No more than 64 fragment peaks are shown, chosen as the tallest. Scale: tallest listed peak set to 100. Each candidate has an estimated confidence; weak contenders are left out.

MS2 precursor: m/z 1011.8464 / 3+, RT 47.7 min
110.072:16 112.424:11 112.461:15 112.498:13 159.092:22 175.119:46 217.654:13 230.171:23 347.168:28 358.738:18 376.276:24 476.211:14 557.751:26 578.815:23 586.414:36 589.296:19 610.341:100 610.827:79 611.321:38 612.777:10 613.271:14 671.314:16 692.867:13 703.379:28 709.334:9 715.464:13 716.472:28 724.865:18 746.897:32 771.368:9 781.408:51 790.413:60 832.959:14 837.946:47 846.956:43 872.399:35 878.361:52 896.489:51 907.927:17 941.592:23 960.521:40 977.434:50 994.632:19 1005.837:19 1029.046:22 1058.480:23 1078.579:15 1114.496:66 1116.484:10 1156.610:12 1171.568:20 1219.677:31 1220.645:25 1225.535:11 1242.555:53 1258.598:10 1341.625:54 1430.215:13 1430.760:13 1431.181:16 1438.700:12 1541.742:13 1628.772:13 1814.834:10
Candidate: (tmt)-K(tmt)EPGAYDWSSIVQHVC(cam)ELEGDR (99%)
Modifications: a TMT 6/10/11-plex tag on the N-terminus, a TMT 6/10/11-plex tag on K1 and carbamidomethylation on C16 | Calculated monoisotopic mass: 3032.5068 Da | Precursor error: +3.5 ppm | Intensity explained: 69% | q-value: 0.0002 | Precursor neutral mass: 3032.517 Da
Fragment ions: 175.119 -> y_1, 347.168 -> y_3, 476.211 -> y_4, 589.296 -> y_5, 878.361 -> y_7, 977.434 -> y_8, 1114.496 -> y_9, 557.751 -> y_9^2, 1242.555 -> y_10, 1341.625 -> y_11, 671.314 -> y_11^2, 1541.742 -> y_13, 771.368 -> y_13^2, 1628.772 -> y_14, 907.927 -> y_15^2, 716.472 -> b_2, 358.738 -> b_2^2, 941.592 -> b_5, 1219.677 -> b_7, 610.341 -> b_7^2, 703.379 -> b_8^2, 746.897 -> b_9^2, 790.413 -> b_10^2, 846.956 -> b_11^2, 896.489 -> b_12^2, 960.521 -> b_13^2, 1029.046 -> b_14^2, 1078.579 -> b_15^2, 1430.215 -> b_21^2, 1225.535 -> y_10-17, 612.777 -> y_10-18^2, 613.271 -> y_10-17^2, 781.408 -> b_10-18^2, 837.946 -> b_11-18^2, 1005.837 -> parent-18^3, 110.072 -> imm. H, 159.092 -> imm. W, 230.171 -> cleaved tag

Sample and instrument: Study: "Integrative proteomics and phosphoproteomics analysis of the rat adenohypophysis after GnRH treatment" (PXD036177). Source species: Rattus norvegicus. The sample: material: adenohypophysis; multiplexed conditions: negative control and GnRH (gonadorelin) treated. The proteins underwent trypsin digestion. For these measurements the instrument was Q Exactive HF and fragmentation was done by HCD.